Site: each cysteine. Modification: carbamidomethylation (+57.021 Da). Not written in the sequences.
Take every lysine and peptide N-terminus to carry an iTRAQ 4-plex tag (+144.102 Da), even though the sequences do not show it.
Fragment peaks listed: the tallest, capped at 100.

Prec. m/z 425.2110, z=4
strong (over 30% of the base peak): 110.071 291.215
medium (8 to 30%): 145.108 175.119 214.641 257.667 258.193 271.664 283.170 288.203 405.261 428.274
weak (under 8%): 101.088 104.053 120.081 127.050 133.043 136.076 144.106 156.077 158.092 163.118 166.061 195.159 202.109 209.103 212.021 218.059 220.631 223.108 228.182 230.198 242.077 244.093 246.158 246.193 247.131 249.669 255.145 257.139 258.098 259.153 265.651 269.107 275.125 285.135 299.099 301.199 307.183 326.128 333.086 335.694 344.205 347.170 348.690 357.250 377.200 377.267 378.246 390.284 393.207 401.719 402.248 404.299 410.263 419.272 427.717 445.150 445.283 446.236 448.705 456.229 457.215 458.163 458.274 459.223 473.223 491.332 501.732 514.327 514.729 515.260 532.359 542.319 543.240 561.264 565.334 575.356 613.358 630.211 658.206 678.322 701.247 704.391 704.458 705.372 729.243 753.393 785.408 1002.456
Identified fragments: 291.22 = y1 +K, 428.27 = y2 +H, 214.64 = y2^2, 565.33 = y3 +H, 283.17 = y3^2, 348.69 = y4^2 +M, 753.39 = y5 +G, 377.20 = y5^2, 457.22 = y6^2 +C, 514.73 = y7^2 +D, 543.24 = y8^2 +G, 258.19 = b1 +I, 405.26 = b2 +F, 542.32 = b3 +H, 271.66 = b3^2, 613.36 = b4 +A, 307.18 = b4^2, 335.69 = b5^2 +G, 785.41 = b6 +D, 393.21 = b6^2, 473.22 = b7^2 +C, 1002.46 = b8 +G, 501.73 = b8^2, 410.26 = y2-18, 448.71 = y6-17^2, 230.20 = a1, 377.27 = a2, 514.33 = a3, 209.10 = internal-HA, 218.06 = internal-CG, 244.09 = internal-AGD, 247.13 = internal-HH-28, 257.14 = internal-FH-28, 269.11 = internal-MH, 275.13 = internal-HH, 285.14 = internal-FH, 326.13 = internal-GMH, 333.09 = internal-GDC, 104.05 = immonium M, 110.07 = immonium H, 120.08 = immonium F, 133.04 = immonium C(cam), 145.11 = intact tag
Peptide: IFHAGDCGMHHK
Estimated probability: 99%
Molecular formula: C68[13C]6H112N22[15N]2O18S2 | Calculated mass: 1696.8170 Da | Error: -1.2 ppm | Explained intensity: 67% | Protein: Alpha-1,6-mannosyl-glycoprotein 2-beta-N-acetylglucosaminyltransferase (Mgat2, Q921V5) | Organism: Mus musculus | Measured neutral mass: 1696.815 Da | Order taken from the database: none

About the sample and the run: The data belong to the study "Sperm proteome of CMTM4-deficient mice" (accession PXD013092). Sampled organism(s): Mus musculus. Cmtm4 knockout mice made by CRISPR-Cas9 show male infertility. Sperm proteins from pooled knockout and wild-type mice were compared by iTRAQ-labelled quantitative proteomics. The sample: material: sperm; itraq mix: Cmtm4 knockout and wild type. The digestion used trypsin. The experiment used Q Exactive as its mass spectrometer.